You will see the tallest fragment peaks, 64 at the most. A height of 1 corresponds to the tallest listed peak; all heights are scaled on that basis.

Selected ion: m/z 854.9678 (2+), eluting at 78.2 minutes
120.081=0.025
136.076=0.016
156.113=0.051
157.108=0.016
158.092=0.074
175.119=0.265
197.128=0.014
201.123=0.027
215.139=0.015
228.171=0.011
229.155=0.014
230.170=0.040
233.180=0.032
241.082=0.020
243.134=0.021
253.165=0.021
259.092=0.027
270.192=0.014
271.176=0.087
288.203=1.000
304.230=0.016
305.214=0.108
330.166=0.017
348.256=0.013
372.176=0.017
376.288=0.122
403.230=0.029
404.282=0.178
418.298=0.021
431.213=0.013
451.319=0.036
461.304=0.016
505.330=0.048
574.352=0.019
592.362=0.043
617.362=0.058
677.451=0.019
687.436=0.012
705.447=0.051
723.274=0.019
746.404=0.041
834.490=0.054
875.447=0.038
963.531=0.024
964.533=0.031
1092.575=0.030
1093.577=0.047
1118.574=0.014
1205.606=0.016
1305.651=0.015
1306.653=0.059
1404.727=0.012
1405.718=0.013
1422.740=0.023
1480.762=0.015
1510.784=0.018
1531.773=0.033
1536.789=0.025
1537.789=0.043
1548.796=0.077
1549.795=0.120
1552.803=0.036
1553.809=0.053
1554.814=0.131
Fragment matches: y1 175.119 | y2 288.203 | y3 403.230 | y5 617.362 | y6 746.404 | y7 875.447 | y11 1305.651 | b1 404.282 | b2 505.330 | b3 592.362 | b4 705.447 | b5 834.490 | b6 963.531 | b7 1092.575 | y1-H2O 157.108 | y1-NH3 158.092 | y2-H2O 270.192 | y2-NH3 271.176 | b3-H2O 574.352 | b4-H2O 687.436 | a1 376.288 | a4 677.451 | internal LT-H2O 197.128 | internal SL 201.123 | internal LT 215.139 | internal EE-H2O 241.082 | internal LE 243.134 | internal EE 259.092 | internal SLE 330.166 | internal LEE 372.176 | internal TSLE 431.213 | tag ion 305.214
Plausible peptides: {"(tmtpro)-VTSLEEELTDLR": 0.99}
Monoisotopic mass: 1707.9215 Da
Intensity explained: 70%
Bond coverage: 10 of 11
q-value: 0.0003
Protein: peptidylprolyl isomerase (Fkbp15, A0A8I6A7U0)
Taxon: Rattus norvegicus
Measured neutral mass: 1707.921 Da

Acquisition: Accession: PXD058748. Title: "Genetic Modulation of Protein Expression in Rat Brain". The sample was obtained from Rattus norvegicus. Conditions of this sample: material: whole brain. Proteins were subjected to digestion with trypsin. The instrument was Orbitrap Fusion, and the fragmentation method was HCD.